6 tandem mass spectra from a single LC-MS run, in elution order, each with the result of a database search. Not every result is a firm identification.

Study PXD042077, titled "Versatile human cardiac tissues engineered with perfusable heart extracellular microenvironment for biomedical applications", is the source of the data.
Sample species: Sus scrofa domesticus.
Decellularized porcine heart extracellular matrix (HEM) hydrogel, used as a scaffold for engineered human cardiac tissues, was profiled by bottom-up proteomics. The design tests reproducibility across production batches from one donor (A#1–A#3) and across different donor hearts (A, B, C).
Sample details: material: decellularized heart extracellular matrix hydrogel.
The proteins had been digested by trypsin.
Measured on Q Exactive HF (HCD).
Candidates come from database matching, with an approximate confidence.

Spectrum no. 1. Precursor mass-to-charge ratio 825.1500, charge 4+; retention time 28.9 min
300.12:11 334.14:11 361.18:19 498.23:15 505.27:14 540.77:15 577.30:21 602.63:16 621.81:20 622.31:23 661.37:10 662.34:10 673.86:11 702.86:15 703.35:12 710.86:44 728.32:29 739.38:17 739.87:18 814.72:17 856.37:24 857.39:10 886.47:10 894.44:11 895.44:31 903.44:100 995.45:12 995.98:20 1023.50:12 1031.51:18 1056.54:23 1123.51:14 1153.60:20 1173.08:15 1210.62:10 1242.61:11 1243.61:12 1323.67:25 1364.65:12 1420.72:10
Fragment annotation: -
Best hit: no confident match
Neutral mass: 3296.571 Da

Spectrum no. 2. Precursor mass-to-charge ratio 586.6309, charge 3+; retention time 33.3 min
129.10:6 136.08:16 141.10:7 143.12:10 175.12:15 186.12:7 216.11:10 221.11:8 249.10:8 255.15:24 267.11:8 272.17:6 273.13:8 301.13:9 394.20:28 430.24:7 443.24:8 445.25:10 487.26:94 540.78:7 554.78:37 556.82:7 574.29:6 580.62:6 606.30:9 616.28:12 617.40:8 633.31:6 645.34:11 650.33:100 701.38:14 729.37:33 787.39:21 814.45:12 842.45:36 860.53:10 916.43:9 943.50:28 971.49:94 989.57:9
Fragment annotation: 136.08 immonium Y; 175.12 y1; 216.11 a1; 249.10 EH-18 internal; 255.15 y2-17; 267.11 EH internal; 272.17 y2; 273.13 HY-28 internal; 301.13 HY internal; 394.20 y7^2; 430.24 y4; 487.26 y5; 554.78 b8^2; 580.62 precursor-18^3; 616.28 b4; 650.33 y6; 701.38 a5; 729.37 b5; 787.39 y7; 814.45 a6; 842.45 b6; 916.43 y8; 943.50 a7; 971.49 b7
Best hit: [+57.0215]-WRESLLEHYGGTPR
Confidence: likely, 70%
Other possibilities: none found
Neutral mass: 1756.871 Da

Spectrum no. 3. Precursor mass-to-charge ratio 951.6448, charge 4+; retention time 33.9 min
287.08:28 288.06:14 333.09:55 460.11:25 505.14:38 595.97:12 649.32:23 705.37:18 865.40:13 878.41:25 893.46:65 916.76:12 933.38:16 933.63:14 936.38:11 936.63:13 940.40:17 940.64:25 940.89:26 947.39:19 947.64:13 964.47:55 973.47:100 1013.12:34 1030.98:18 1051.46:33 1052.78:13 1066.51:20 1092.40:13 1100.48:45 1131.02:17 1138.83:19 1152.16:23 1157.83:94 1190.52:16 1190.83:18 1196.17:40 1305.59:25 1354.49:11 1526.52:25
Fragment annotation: 333.09 b2; 505.14 b4; 595.97 y15^3; 649.32 y16^3; 705.37 y6; 865.40 y7; 878.41 y22^3; 893.46 y15^2; 916.76 y23^3; 947.39 precursor-17^4; 947.64 precursor-17^4 isotope; 964.47 y8; 973.47 y16^2; 1013.12 y25^3; 1030.98 y17^2; 1051.46 y26^3; 1066.51 y18^2; 1100.48 y27^3; 1131.02 y19^2; 1138.83 y28^3; 1157.83 y29^3; 1190.52 y10-18; 1196.17 y30^3; 1305.59 y11
Best hit: [+57.0215]-C[+57.0215]DGDFDC[+57.0215]EDRTDEADC[+57.0215]PVKRPEDVC[+57.0215]GPTQFR
Confidence: probable, 85%
Other possibilities: none found
Modifications: carbamidomethylation on the N-terminus, carbamidomethylation on C1, carbamidomethylation on C7, carbamidomethylation on C16 and carbamidomethylation on C25 | Elemental formula: C152H231N47O60S4 | Matched intensity: 73% | Neutral mass: 3802.550 Da | Order not fixed by the main ion series: C7-E8, R10-D12, P17-R20, P21-D23, G26-R31

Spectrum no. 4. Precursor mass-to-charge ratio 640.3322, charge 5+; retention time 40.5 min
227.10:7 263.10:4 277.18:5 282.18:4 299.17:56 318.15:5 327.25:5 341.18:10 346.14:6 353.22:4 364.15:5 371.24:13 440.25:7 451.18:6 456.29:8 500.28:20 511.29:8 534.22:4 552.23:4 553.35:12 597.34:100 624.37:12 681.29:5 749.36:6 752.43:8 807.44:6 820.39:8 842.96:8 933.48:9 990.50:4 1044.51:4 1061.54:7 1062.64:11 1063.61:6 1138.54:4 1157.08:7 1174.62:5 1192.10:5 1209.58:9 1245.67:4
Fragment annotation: 318.15 b3-18; 451.18 b4; 500.28 y8^2; 534.22 b5-18; 552.23 b5; 681.29 b6-18; 1138.54 b10; 1192.10 b22^2; 1209.58 b11
Best hit: TSFDTFPDKVAIQLNDTHPALAIPELM[+57.0215]R
Confidence: unlikely, 20%
Other possibilities: TSFDTFPDKVAIQLNDTH[+57.0215]PALAIPELMR, unlikely, 15%; TSFDTFPDKVAIQLNDTHPALAIPE[+57.0215]LMR, unlikely, 5%
These differ only in where the modification sits.
Neutral mass: 3196.625 Da

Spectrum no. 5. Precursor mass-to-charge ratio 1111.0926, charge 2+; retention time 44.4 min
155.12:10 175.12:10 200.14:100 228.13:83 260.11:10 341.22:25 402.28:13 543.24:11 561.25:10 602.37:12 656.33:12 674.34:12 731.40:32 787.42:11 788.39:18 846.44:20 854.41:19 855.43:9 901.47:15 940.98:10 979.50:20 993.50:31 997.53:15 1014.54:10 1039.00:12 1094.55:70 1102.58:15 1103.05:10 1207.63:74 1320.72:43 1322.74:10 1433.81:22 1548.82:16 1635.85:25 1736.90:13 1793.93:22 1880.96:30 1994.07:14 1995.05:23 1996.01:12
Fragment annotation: 200.14 a2; 228.13 b2; 341.22 b3; 402.28 y3; 602.37 y5; 731.40 y6; 788.39 b8; 846.44 y7; 901.47 b9; 940.98 y17^2; 993.50 y8; 997.53 y18^2; 1014.54 b10; 1094.55 y9; 1102.58 precursor-17^2; 1207.63 y10; 1320.72 y11; 1433.81 y12; 1548.82 y13; 1635.85 y14; 1736.90 y15; 1793.93 y16; 1880.96 y17; 1994.07 y18
Best hit: [+57.0215]-GILSGTSDLLLTFDEAEVRK
Confidence: likely, 70%
Other possibilities: none found
Neutral mass: 2220.171 Da

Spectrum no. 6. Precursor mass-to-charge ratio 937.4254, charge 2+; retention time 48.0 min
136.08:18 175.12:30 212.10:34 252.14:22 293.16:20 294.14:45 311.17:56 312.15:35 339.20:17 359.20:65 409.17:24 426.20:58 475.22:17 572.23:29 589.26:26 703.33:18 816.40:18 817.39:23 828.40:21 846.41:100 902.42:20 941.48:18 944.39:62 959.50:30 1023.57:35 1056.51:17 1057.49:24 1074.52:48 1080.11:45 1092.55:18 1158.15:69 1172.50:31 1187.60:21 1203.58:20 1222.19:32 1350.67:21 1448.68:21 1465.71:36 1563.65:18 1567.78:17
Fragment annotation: 136.08 immonium Y; 175.12 y1; 212.10 b2; 293.16 b3-18; 294.14 b3-17; 311.17 b3; 312.15 PVD internal; 359.20 y3; 409.17 b4-17; 426.20 b4; 475.22 PVDY internal; 572.23 b5-17; 589.26 b5; 703.33 PVDYID internal; 817.39 b7; 846.41 y8-98; 944.39 y8; 959.50 y9-98; 1057.49 y9; 1074.52 y10-98; 1172.50 y10; 1187.60 y11-98; 1350.67 y12-98; 1465.71 y13-98
Best hit: NPVDYIDLPFSSS[+79.9663]PSR
Confidence: likely, 75%
Other possibilities: NPVDYIDLPFSS[+79.9663]SPSR, unlikely, 10%; NPVDYIDLPFS[+79.9663]SSPSR, unlikely, 10%
These differ only in where the modification sits.
Neutral mass: 1872.836 Da